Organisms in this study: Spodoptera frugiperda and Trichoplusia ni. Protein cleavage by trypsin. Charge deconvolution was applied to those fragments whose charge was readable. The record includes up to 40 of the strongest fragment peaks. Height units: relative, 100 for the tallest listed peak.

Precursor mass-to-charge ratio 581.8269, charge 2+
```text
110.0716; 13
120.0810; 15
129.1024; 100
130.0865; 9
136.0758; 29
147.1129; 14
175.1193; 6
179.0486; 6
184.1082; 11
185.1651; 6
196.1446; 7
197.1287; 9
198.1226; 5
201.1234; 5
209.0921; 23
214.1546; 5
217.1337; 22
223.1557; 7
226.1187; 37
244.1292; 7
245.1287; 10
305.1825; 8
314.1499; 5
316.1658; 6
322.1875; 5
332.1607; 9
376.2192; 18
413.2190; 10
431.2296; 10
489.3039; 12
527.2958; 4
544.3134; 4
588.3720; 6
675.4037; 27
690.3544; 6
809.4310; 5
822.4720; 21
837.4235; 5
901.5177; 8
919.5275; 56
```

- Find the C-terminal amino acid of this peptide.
  Lysine [K].

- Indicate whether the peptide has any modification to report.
  No, none.

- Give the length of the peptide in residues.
  It contains 11 residues.

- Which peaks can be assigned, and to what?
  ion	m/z
immonium F	120.0810
y1-H2O	129.1024
y1-NH3	130.0865
y1	147.1129
internal-PF-CO	217.1337
b2-H2O	226.1187
b2	244.1292
internal-PF	245.1287
y3	305.1825
internal-PFS-H2O	314.1499
internal-PFS	332.1607
y4	376.2192
internal-PFSV	431.2296
y5	489.3039
internal-PFSVI	544.3134
y6	588.3720
y7	675.4037
y8	822.4720
y9-H2O	901.5177
y9	919.5275

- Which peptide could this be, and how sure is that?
  DKPFSVIAGTK - 99%